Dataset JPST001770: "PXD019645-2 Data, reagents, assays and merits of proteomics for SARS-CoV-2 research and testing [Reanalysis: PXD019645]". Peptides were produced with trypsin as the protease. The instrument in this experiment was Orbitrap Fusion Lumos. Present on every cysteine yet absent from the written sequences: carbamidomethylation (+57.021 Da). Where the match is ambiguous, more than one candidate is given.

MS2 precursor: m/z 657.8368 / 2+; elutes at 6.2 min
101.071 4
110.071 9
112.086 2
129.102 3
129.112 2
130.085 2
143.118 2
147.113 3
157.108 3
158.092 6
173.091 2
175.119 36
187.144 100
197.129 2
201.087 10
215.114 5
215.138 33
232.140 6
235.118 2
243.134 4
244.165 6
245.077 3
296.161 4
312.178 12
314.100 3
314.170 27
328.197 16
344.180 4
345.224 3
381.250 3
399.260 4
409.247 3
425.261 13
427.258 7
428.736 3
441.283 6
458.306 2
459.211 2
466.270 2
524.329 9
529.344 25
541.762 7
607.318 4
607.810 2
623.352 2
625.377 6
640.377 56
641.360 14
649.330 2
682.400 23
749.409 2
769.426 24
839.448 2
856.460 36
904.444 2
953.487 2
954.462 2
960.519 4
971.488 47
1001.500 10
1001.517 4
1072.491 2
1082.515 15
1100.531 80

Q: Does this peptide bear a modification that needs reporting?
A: No reportable modification.

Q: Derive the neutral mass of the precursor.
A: Result 1313.659 Da; calc: (m/z − 1.00728) × 2.

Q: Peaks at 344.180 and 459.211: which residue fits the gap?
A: Observed difference: 115.031. Matching residue: aspartate (D). Residue mass: 115.027.

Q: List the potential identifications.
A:
* TLEDSSGTVLHR, 99%

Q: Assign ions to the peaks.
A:
imm H	110.071
imm R-NH3	112.086
imm R	129.112
y1-H2O	157.108
y1-NH3	158.092
y1	175.119
a2	187.144
b2-H2O	197.129
b2	215.138
int(LE)	243.134
int(ED)	245.077
y2	312.178
b3	344.180
y3	425.261
y8^2	428.736
b4	459.211
y4	524.329
y10-H2O^2	541.762
y5	625.377
y6	682.400
y7	769.426
y8	856.460
y9-H2O	953.487
y9-NH3	954.462
y9	971.488
y10-H2O	1082.515
y10	1100.531

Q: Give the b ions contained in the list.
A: b2, b3 and b4.

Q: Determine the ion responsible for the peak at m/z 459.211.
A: The ion at m/z 459.211 is b4, corresponding to the first 4 residues (TLED), charge 1+.